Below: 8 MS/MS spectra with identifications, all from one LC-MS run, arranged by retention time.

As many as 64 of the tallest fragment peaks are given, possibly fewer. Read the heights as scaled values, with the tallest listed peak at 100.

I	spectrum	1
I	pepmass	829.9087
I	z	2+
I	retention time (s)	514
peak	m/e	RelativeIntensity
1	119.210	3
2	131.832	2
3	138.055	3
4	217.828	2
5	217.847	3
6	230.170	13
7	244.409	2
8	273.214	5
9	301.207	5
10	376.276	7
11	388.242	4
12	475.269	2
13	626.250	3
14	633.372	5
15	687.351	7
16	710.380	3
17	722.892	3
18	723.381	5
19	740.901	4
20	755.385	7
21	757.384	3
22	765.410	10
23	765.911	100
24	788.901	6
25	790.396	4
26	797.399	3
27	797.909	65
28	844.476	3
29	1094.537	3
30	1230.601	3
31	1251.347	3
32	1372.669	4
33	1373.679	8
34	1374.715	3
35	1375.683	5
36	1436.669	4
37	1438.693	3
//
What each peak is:
376.276 → y(1)+ +K[TMT6plex]
633.372 → y(3)+ +QE
301.207 → b(1)+ +[TMT6plex]-A
388.242 → b(2)+ +S
475.269 → b(3)+ +S
844.476 → y(5)-CH4SO+
687.351 → b(5)-CH4SO+
273.214 → a(1)+
797.909 → precursor-CH4SO++
230.170 → intact tag
Best match: [TMT6plex]-ASSM[Oxidation]EM[Oxidation]QQEK[TMT6plex] (0.90)
Molecular formula: C61[13C]8H117N15[15N]2O25S2
Calculated mass: 1657.8057 Da

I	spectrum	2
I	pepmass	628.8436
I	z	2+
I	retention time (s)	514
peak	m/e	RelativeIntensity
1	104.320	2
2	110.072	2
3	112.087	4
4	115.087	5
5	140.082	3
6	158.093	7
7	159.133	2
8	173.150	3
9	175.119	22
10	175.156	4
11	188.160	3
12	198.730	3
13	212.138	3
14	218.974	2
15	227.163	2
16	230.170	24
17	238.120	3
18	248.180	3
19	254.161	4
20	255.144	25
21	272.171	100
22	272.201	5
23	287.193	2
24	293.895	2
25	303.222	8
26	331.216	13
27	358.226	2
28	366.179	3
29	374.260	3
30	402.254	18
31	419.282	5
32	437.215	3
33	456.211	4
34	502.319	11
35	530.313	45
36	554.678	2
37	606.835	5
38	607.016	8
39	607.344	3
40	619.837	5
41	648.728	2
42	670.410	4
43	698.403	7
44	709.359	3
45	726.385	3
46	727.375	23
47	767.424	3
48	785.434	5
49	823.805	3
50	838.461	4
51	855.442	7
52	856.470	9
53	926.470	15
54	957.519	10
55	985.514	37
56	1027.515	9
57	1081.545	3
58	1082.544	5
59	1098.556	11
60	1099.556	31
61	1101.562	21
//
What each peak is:
175.119 → y(1)+ +R
272.171 → y(2)+ +P
727.375 → y(7)+
926.470 → y(9)+ +AQ
331.216 → b(1)+ +[TMT6plex]-T
402.254 → b(2)+ +A
530.313 → b(3)+ +Q
698.403 → b(5)+ +PA
785.434 → b(6)+ +S
856.470 → b(7)+ +A
985.514 → b(8)+ +E
158.093 → y(1)-NH3+
254.161 → y(2)-H2O+
255.144 → y(2)-NH3+
709.359 → y(7)-H2O+
767.424 → b(6)-H2O+
838.461 → b(7)-H2O+
303.222 → a(1)+
374.260 → a(2)+
502.319 → a(3)+
670.410 → a(5)+
957.519 → a(8)+
619.837 → precursor-H2O++
456.211 → int PASAE
112.087 → imm R-NH3
230.170 → intact tag
Best match: [TMT6plex]-TAQPASAEPR (0.99)
Molecular formula: C50[13C]4H90N15[15N]O18
Calculated mass: 1255.6724 Da
Protein's organism: Gallus gallus

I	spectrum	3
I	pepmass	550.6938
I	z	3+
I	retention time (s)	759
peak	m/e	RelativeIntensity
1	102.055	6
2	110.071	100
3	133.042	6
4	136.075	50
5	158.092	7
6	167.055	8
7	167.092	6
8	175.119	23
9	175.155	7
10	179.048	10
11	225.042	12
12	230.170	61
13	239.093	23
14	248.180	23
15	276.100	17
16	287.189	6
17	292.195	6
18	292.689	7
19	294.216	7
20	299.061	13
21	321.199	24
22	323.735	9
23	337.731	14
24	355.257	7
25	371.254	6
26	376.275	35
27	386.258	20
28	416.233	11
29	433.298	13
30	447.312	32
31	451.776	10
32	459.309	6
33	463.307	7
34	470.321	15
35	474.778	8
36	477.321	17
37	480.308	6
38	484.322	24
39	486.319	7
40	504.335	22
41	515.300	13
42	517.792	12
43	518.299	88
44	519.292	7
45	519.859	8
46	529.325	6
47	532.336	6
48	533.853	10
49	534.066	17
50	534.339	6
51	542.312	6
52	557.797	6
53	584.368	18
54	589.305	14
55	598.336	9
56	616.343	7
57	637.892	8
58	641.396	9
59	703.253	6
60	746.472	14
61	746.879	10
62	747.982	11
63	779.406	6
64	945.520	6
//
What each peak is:
376.275 → y(1)+ +K[TMT6plex]
447.312 → y(2)+ +A
584.368 → y(3)+ +H
292.689 → y(3)++
294.216 → b(1)++ +[TMT6plex]-K[TMT6plex]
337.731 → b(2)++ +S
386.258 → b(3)++ +P
484.322 → b(5)++ +PV
533.853 → b(6)++ +V
637.892 → b(8)++ +HA
110.071 → imm H
230.170 → intact tag
Best match: [TMT6plex]-K[TMT6plex]SPPVVHAK[TMT6plex] (0.99)
Molecular formula: C68[13C]12H135N16[15N]3O17
Calculated mass: 1649.0597 Da
Protein's organism: Gallus gallus

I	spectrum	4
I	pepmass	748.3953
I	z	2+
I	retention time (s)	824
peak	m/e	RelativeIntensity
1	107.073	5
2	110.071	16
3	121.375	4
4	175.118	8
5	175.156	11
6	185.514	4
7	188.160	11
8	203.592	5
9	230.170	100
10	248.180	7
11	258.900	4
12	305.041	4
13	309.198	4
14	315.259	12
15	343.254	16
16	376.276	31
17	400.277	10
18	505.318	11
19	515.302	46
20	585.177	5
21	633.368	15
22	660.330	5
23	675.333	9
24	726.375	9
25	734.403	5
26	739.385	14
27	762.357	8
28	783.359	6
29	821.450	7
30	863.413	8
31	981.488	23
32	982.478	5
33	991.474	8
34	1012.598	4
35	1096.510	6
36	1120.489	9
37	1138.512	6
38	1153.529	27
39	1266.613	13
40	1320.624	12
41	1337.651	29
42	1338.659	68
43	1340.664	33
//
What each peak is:
376.276 → y(1)+ +K[TMT6plex]
505.318 → y(2)+ +E
633.368 → y(3)+ +Q
821.450 → y(5)+ +ST
981.488 → y(6)+ +C[Carbamidomethyl]
1096.510 → y(7)+ +D
1153.529 → y(8)+ +G
343.254 → b(1)+ +[TMT6plex]-L
400.277 → b(2)+ +G
515.302 → b(3)+ +D
675.333 → b(4)+ +C[Carbamidomethyl]
762.357 → b(5)+ +S
863.413 → b(6)+ +T
991.474 → b(7)+ +Q
315.259 → a(1)+
739.385 → precursor-H2O++
230.170 → intact tag
Best match: [TMT6plex]-LGDC[Carbamidomethyl]STQEK[TMT6plex] (0.99)
Molecular formula: C56[13C]8H108N14[15N]2O22S
Calculated mass: 1494.7754 Da

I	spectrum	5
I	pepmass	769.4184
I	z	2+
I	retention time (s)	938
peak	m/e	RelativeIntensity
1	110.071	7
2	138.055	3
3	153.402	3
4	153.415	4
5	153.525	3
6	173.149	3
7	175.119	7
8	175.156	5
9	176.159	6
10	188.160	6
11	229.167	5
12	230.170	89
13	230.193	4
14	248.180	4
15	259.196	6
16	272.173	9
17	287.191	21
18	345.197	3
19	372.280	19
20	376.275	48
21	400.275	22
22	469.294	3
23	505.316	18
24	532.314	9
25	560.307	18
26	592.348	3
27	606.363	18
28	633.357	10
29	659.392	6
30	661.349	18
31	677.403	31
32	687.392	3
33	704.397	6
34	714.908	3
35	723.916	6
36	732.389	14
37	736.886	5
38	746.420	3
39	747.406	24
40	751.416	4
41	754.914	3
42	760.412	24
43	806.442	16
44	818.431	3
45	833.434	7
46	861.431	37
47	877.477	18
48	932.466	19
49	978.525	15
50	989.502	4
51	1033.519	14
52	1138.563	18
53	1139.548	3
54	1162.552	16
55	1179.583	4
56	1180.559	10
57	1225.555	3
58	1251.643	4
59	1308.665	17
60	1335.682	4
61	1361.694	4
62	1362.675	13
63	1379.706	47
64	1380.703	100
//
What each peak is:
376.275 → y(1)+ +K[TMT6plex]
505.316 → y(2)+ +E
606.363 → y(3)+ +T
677.403 → y(4)+ +A
806.442 → y(5)+ +E
877.477 → y(6)+ +A
978.525 → y(7)+ +T
1138.563 → y(8)+ +C[Carbamidomethyl]
1251.643 → y(9)+ +L
287.191 → b(1)+ +[TMT6plex]-G
400.275 → b(2)+ +L
560.307 → b(3)+ +C[Carbamidomethyl]
661.349 → b(4)+ +T
732.389 → b(5)+ +A
861.431 → b(6)+ +E
932.466 → b(7)+ +A
1033.519 → b(8)+ +T
1162.552 → b(9)+ +E
659.392 → y(4)-H2O+
259.196 → a(1)+
372.280 → a(2)+
532.314 → a(3)+
633.357 → a(4)+
704.397 → a(5)+
833.434 → a(6)+
760.412 → precursor-H2O++
230.170 → intact tag
Best match: [TMT6plex]-GLC[Carbamidomethyl]TAEATEK[TMT6plex] (0.99)
Molecular formula: C59[13C]8H114N14[15N]2O22S
Calculated mass: 1536.8223 Da

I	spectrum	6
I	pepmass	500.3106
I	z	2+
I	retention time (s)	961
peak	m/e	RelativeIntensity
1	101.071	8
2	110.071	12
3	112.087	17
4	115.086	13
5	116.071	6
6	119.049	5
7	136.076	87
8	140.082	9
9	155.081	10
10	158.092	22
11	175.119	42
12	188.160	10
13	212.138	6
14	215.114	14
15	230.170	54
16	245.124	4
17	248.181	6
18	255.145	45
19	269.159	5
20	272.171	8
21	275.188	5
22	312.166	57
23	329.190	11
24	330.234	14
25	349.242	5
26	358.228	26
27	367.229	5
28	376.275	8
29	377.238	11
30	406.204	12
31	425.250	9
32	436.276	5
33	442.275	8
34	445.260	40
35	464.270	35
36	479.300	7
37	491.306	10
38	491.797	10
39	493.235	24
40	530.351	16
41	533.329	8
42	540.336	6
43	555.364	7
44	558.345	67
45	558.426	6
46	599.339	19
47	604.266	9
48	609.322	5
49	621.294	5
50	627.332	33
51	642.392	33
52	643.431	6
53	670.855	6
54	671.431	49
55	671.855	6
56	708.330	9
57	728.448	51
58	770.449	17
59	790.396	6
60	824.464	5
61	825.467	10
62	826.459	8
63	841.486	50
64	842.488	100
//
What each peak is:
175.119 → y(1)+ +R
272.171 → y(2)+ +P
329.190 → y(3)+ +G
442.275 → y(4)+ +L
555.364 → y(5)+ +L
642.392 → y(6)+ +S
358.228 → b(1)+ +[TMT6plex]-Q
445.260 → b(2)+ +S
558.345 → b(3)+ +L
671.431 → b(4)+ +L
728.448 → b(5)+ +G
158.092 → y(1)-NH3+
255.145 → y(2)-NH3+
312.166 → y(3)-NH3+
425.250 → y(4)-NH3+
540.336 → b(3)-H2O+
330.234 → a(1)+
530.351 → a(3)+
643.431 → a(4)+
491.306 → precursor-H2O++
491.797 → precursor-NH3++
155.081 → int GP
101.071 → imm Q
112.087 → imm R-NH3
230.170 → intact tag
Best match: [TMT6plex]-QSLLGPR (0.99)
Molecular formula: C41[13C]4H79N12[15N]O12
Calculated mass: 998.6076 Da
Protein's organism: Gallus gallus
Apparently also in the isolation window: [TMT6plex]-FSYYSQSGSSR (3+), giving y(4)+ 406.204, b(2)+ 464.270, y(5)+ 493.235, y(6)+ 621.294, b(3)+ 627.332, y(7)+ 708.330, b(4)+ 790.396

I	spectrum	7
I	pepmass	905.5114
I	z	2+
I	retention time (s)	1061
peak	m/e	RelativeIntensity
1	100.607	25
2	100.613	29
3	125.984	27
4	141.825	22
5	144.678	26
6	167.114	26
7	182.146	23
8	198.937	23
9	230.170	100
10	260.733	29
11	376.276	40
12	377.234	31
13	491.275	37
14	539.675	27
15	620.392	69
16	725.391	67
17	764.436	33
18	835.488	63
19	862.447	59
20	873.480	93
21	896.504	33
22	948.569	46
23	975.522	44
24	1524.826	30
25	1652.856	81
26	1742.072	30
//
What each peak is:
376.276 → y(1)+ +K[TMT6plex]
620.392 → y(3)+ +PF
764.436 → y(5)+ +GS
835.488 → y(6)+ +A
948.569 → y(7)+ +I
377.234 → b(1)+ +[TMT6plex]-F
491.275 → b(3)+ +GG
725.391 → b(5)+ +PH
862.447 → b(6)+ +H
975.522 → b(7)+ +I
896.504 → precursor-H2O++
230.170 → intact tag
Best match: [TMT6plex]-FGGPHHIAGSPFK[TMT6plex] (0.99)
Molecular formula: C80[13C]8H130N20[15N]2O19
Calculated mass: 1809.0092 Da
Protein's organism: Gallus gallus

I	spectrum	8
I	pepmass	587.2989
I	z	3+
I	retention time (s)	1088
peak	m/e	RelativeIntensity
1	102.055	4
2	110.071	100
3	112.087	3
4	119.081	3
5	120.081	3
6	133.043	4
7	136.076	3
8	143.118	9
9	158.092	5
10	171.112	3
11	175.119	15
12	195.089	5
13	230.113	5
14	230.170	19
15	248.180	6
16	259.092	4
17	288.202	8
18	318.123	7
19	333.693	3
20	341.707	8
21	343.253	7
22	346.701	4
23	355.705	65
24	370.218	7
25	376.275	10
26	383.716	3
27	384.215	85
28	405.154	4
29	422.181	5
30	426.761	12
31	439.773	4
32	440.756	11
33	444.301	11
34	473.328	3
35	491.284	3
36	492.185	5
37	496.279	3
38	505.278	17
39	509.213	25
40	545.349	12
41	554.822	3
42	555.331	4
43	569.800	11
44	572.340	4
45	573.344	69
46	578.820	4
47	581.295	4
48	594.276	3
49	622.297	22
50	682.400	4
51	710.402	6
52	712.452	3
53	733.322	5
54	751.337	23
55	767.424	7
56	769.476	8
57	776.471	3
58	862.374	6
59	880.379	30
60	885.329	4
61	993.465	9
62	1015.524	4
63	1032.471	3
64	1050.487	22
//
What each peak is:
175.119 → y(1)+ +R
422.181 → y(3)+ +SC[Carbamidomethyl]
509.213 → y(4)+ +S
622.297 → y(5)+ +I
751.337 → y(6)+ +E
880.379 → y(7)+ +E
993.465 → y(8)+ +L
1050.487 → y(9)+ +G
594.276 → y(10)++ +H
343.253 → b(1)+ +[TMT6plex]-L
444.301 → b(2)+ +T
573.344 → b(3)+ +E
710.402 → b(4)+ +H
355.705 → b(4)++
767.424 → b(5)+ +G
384.215 → b(5)++
440.756 → b(6)++ +L
505.278 → b(7)++ +E
569.800 → b(8)++ +E
158.092 → y(1)-NH3+
318.123 → y(2)-NH3+
405.154 → y(3)-NH3+
492.185 → y(4)-NH3+
733.322 → y(6)-H2O+
862.374 → y(7)-H2O+
1032.471 → y(9)-H2O+
555.331 → b(3)-H2O+
346.701 → b(4)-H2O++
545.349 → a(3)+
581.295 → precursor-H2O+++
143.118 → int GL-CO
171.112 → int GL
195.089 → int HG
259.092 → int EE
102.055 → imm E
110.071 → imm H
112.087 → imm R-NH3
133.043 → imm C(cam)
230.170 → intact tag
Best match: [TMT6plex]-LTEHGLEEISSC[Carbamidomethyl]R (0.99)
Molecular formula: C70[13C]4H123N20[15N]O26S
Calculated mass: 1758.8773 Da
Protein's organism: Gallus gallus

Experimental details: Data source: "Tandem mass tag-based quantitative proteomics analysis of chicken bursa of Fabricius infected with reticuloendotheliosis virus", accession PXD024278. Origin (species): Gallus gallus. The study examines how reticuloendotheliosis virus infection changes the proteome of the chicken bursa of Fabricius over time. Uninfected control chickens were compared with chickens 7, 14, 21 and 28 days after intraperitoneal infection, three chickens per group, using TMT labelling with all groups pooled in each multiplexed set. Experimental condition: strain: specific-pathogen-free chicken; material: bursa of Fabricius; fraction: 5. Protease: trypsin. Peptides were fragmented with HCD and the spectra were recorded on Q Exactive Plus.